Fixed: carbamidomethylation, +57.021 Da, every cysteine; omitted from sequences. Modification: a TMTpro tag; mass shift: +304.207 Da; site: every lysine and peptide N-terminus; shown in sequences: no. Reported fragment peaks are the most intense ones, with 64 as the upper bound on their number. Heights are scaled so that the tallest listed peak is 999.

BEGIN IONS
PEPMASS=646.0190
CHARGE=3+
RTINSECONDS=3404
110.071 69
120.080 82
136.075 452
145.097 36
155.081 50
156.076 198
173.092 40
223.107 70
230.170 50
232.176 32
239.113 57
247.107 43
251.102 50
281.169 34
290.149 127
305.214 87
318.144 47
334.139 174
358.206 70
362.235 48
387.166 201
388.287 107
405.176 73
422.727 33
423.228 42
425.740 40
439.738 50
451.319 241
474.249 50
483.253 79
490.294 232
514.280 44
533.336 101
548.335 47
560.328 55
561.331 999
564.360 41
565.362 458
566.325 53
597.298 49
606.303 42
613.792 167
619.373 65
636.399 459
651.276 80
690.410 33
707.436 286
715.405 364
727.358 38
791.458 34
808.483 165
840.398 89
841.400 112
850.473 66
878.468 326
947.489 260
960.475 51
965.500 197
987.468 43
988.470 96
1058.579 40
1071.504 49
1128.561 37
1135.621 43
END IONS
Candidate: GQAPGYSYTAANK
Chance of being right: 99%
PTMs: only the fixed ones
Chemical formula: C74[13C]14H136N18[15N]4O26
Calculated monoisotopic mass: 1935.0347 Da
Error: +0.2 ppm
Explained intensity: 67%
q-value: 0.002
Protein: Cytochrome c (CYCS, P99999)
Position in protein: 42-54
Observed mass: 1935.035 Da
Order not shown by the fragments: P4-G5
What each peak is: {"y1": 451.319, "y2": 565.362, "y3": 636.399, "y4": 707.436, "y5": 808.483, "y7": 1058.579, "b1": 362.235, "b2": 490.294, "b3": 561.331, "b5": 715.405, "b6": 878.468, "b7": 965.500, "b8": 1128.561, "y2-NH3": 548.335, "y3-NH3": 619.373, "y4-NH3": 690.410, "y5-NH3": 791.458, "b7-H2O": 947.489, "a3": 533.336, "a6": 850.473, "internal TA-CO": 145.097, "internal PG": 155.081, "internal TA": 173.092, "internal YS-CO": 223.107, "internal YS": 251.102, "internal PGY": 318.144, "internal PGYS": 405.176, "imm. Y": 136.075, "tag ion": 305.214}

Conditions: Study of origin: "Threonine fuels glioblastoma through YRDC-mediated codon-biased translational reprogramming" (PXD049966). The sample derives from Homo sapiens. Sample details: strain: GSC456; material: glioblastoma stem cells; health: glioblastoma; fraction: 04. The proteins underwent trypsin digestion. Mass spectrometer Orbitrap Fusion Lumos, fragmentation HCD.